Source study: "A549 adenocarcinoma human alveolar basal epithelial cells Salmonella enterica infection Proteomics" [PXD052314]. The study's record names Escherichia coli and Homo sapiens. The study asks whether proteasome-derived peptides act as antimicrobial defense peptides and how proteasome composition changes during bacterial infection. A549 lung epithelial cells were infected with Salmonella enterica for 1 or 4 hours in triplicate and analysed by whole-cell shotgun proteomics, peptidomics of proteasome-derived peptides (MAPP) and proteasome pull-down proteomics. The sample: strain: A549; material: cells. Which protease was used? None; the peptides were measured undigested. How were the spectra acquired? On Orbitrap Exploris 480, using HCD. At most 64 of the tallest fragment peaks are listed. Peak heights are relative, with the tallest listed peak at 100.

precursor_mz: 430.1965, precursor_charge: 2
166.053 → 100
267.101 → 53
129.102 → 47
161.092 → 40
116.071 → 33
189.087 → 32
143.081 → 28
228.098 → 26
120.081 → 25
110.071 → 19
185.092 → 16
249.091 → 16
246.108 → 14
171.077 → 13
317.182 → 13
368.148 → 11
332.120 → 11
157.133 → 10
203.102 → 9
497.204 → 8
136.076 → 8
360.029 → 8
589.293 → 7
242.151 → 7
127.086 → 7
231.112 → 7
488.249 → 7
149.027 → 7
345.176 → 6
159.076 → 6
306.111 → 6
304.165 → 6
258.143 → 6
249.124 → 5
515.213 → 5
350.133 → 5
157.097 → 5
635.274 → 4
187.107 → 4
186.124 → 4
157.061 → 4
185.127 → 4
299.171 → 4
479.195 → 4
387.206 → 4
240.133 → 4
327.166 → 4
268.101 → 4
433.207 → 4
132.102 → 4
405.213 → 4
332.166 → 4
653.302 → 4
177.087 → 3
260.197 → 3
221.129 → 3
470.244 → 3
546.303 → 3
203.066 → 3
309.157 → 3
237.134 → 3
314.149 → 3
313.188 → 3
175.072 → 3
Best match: STGVFTTM(ox) - 0.99
Precursor error: -1.0 ppm
Intensity explained: 65%
Backbone bonds with an ion: 6 of 7
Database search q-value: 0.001
From protein: Glyceraldehyde-3-phosphate dehydrogenase (GAPDH, P04406)
Species: Homo sapiens
Fragment matches: 166.053 y1, 267.101 y2, 368.148 y3, 515.213 y4, 189.087 b2, 246.108 b3, 345.176 b4, 203.102 y2-CH4SO, 249.091 y2-H2O, 497.204 y4-H2O, 653.302 y6-H2O, 171.077 b2-H2O, 228.098 b3-H2O, 327.166 b4-H2O, 161.092 a2, 317.182 a4, 129.102 internal GV-CO, 157.097 internal GV, 159.076 internal TG, 221.129 internal FT-CO, 231.112 internal FT-H2O, 240.133 internal TGV-H2O, 249.124 internal FT, 258.143 internal TGV, 304.165 internal GVF, 405.213 internal TGVF, 120.081 imm. F